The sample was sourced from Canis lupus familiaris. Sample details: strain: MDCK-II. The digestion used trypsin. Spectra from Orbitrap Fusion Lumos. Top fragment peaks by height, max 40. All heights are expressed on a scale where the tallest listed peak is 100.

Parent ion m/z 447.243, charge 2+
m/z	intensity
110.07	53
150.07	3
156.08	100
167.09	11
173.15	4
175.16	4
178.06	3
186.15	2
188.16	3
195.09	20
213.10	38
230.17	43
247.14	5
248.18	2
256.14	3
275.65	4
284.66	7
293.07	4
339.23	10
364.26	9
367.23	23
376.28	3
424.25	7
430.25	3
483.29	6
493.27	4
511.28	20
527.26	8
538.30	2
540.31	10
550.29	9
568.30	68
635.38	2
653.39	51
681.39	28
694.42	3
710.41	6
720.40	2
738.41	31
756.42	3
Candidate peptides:
1) [+229.1629]-HGSGLGH - high, 99%
Molecular formula: C35[13C]4H61N12[15N]O11; Calculated mass: 892.4718 Da; Share of listed intensity explained: 89%; Backbone bonds with an ion: 6 of 6; Neutral mass: 892.471 Da; Stretches of unproven order: none
Assigned peaks:
mz,ion
110.07,Imm-H
156.08,y1
195.09,y2-H2O
213.10,y2
230.17,tag ion
275.65,b4-H2O 2+
284.66,b4 2+
339.23,a1
367.23,b1
424.25,b2
483.29,a3
493.27,b3-H2O
511.28,b3
527.26,y6
540.31,a4
550.29,b4-H2O
568.30,b4
653.39,a5
681.39,b5
710.41,a6
720.40,b6-H2O
738.41,b6